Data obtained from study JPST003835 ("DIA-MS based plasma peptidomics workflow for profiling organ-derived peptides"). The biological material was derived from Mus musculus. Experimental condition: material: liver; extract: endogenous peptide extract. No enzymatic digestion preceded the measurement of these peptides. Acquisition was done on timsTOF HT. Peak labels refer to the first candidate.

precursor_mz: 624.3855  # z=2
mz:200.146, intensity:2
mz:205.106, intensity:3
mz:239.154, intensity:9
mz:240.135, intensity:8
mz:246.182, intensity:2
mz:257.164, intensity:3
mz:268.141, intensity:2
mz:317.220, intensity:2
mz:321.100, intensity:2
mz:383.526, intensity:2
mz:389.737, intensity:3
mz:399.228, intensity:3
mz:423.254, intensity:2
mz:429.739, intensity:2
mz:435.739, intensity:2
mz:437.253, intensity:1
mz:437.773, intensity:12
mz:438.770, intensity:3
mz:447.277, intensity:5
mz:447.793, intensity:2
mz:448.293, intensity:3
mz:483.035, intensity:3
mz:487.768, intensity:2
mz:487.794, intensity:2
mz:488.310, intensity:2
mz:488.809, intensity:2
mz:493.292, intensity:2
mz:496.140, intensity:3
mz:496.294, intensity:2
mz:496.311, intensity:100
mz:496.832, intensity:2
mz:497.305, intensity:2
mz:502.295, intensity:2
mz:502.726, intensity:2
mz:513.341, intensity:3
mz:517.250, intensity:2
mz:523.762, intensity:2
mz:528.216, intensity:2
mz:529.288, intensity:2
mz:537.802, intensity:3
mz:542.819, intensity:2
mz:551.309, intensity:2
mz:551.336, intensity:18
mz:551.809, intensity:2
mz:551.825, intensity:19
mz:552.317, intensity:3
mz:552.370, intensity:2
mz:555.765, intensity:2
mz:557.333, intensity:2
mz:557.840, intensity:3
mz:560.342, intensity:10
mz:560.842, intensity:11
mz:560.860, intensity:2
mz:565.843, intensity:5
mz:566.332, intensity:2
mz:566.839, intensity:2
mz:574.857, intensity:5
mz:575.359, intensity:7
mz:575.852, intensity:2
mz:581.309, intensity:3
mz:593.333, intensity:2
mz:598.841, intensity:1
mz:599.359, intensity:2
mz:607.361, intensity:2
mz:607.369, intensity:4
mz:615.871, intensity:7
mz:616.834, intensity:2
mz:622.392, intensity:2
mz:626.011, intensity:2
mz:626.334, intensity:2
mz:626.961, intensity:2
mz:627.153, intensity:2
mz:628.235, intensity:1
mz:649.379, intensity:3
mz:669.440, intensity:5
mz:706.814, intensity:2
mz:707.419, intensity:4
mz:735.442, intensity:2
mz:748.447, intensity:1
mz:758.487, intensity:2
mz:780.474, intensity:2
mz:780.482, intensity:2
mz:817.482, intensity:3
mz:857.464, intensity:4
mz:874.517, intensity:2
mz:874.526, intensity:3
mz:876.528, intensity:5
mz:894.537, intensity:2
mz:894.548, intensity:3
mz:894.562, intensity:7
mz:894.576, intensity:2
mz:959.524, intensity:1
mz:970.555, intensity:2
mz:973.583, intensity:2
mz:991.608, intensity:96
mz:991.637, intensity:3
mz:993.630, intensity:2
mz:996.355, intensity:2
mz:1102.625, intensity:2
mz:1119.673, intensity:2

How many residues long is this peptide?
A total of 11 residues.

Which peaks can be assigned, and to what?
| m/z | ion |
|---|---|
| 246.182 | y2 +KV |
| 317.220 | y3 +A |
| 513.341 | y5 +PV |
| 669.440 | y6 +R |
| 894.548 | y8 +PQ |
| 991.608 | y9 +P |
| 496.311 | y9^2 |
| 1119.673 | y10 +Q |
| 560.342 | y10^2 |
| 257.164 | b2 +KQ |
| 565.843 | b10^2 |
| 780.474 | y7-17 |
| 487.794 | y9-17^2 |
| 1102.625 | y10-17 |
| 551.825 | y10-17^2 |
| 239.154 | b2-18 |
| 240.135 | b2-17 |
| 493.292 | b9-17^2 |
| 557.333 | b10-17^2 |
| 615.871 | prec-17^2 |
| 649.379 | internal PQRPVA |
| 560.842 | y10^2 13C |

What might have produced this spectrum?
KQPPQRPVAKV
Estimated confidence: 0.99
Close rivals: none close

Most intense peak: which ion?
The annotation at m/z 496.311 is y9^2, which stands for the last 9 residues (PPQRPVAKV), charge 2+.

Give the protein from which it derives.
Coiled-coil domain-containing protein 86 (Ccdc86, Q9JJ89), residues 416 to 426.